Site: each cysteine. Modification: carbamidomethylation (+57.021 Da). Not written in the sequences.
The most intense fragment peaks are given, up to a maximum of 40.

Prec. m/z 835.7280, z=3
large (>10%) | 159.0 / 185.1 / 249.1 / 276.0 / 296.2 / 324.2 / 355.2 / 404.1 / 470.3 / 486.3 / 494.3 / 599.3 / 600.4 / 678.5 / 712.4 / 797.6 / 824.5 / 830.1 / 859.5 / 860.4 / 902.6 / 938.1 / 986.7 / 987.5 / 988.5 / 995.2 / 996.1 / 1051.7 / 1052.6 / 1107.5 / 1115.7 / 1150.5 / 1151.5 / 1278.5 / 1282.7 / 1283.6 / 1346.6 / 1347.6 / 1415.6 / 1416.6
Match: DCQLNAHK(+8)DHQYQFLEDAVR(+10) (99%)
Elemental formula: C94[13C]12H159N27[15N]6O35S; Theoretical neutral mass: 2504.1622 Da; Precursor mass error: -0.0 ppm; Organism: Homo sapiens
Matched peaks:
* 1150.5 = y(9)
* 995.2 = y(16)^2
* 859.5 = y(7)
* 355.2 = y(3)
* 987.5 = y(8)
* 1151.5 = y(9) M+1
* 276.0 = b(2)
* 902.6 = y(14)^2
* 1051.7 = y(17)^2
* 938.1 = y(15)^2
* 404.1 = b(3)
* 712.4 = y(6)
* 185.1 = y(1)
* 599.3 = y(5)
* 860.4 = y(7) M+1
* 988.5 = y(8) M+1
* 1278.5 = y(10)
* 1415.6 = y(11)
* 1115.7 = y(18)^2
* 470.3 = y(4)
* 678.5 = b(11)^2
* 1416.6 = y(11) M+1
* 494.3 = y(8)^2
* 1107.5 = y(18)-NH3^2
* 797.6 = y(19)^3

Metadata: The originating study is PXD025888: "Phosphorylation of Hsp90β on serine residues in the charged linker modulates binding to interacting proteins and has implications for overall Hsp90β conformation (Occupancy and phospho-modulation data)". Sample origin: Homo sapiens. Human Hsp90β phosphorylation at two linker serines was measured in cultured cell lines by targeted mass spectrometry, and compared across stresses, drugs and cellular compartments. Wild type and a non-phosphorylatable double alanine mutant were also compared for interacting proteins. Spectrometer: Orbitrap Fusion. Low-resolution MS/MS; allow 0.5 m/z on fragment masses.